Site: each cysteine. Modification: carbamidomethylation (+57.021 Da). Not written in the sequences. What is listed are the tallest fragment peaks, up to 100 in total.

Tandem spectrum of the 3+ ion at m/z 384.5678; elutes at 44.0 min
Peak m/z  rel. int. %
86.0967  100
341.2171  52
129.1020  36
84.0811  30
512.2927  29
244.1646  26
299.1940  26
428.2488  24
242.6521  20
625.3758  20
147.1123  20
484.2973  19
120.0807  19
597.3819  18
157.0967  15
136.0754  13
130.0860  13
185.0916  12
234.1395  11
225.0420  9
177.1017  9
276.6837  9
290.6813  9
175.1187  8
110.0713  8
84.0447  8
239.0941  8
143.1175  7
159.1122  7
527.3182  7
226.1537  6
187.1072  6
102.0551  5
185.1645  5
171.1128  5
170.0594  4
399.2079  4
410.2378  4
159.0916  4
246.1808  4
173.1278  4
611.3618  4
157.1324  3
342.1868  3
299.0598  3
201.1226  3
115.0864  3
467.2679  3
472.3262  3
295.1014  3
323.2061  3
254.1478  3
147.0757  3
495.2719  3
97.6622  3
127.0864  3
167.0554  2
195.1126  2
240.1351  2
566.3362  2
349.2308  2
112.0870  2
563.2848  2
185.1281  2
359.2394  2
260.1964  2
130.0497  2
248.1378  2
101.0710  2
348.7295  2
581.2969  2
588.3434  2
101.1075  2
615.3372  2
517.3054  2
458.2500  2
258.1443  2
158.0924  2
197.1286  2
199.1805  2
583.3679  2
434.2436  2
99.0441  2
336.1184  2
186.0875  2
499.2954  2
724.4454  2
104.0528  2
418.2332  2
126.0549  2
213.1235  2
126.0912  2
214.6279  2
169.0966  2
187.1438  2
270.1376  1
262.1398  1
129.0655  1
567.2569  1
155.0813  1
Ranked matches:
- GQRGLIVSPPK	secure
Mods: none
Formula: C51H90N16O14
Calculated mass: 1150.6822 Da
Mass error: -0.6 ppm
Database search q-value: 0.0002
Residues whose order the peaks leave open: G1-Q2
Fragment ions: y1 at 147.11, y2 at 244.16, y3 at 341.22, y3++ at 171.11, y4 at 428.25, y4++ at 214.63, y5 at 527.32, b2 at 186.09, b3 at 342.19, b4 at 399.21, b5 at 512.29, b6 at 625.38, b7 at 724.45, y1-H2O at 129.10, y1-NH3 at 130.09, y2-H2O at 226.15, y3-H2O at 323.21, y4-H2O at 410.24, b5-NH3++ at 248.14, a2 at 158.09, a5 at 484.30, a6 at 597.38, internal-SP-CO at 157.10, internal-VS-CO at 159.11, internal-VS-H2O at 169.10, internal-SP at 185.09, internal-VS at 187.11, internal-PP at 195.11, imm. Q-NH3 at 84.04, imm. K-NH3 at 84.08, imm. L/I at 86.10, imm. Q at 101.07, imm. K at 101.11, imm. R-NH3 at 112.09

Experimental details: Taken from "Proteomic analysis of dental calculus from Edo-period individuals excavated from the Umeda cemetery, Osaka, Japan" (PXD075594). Experimental condition: organism: Homo sapiens; material: dental calculus (archaeological). Enzyme used for proteolysis: trypsin. Run on Q Exactive Plus, fragmented with HCD.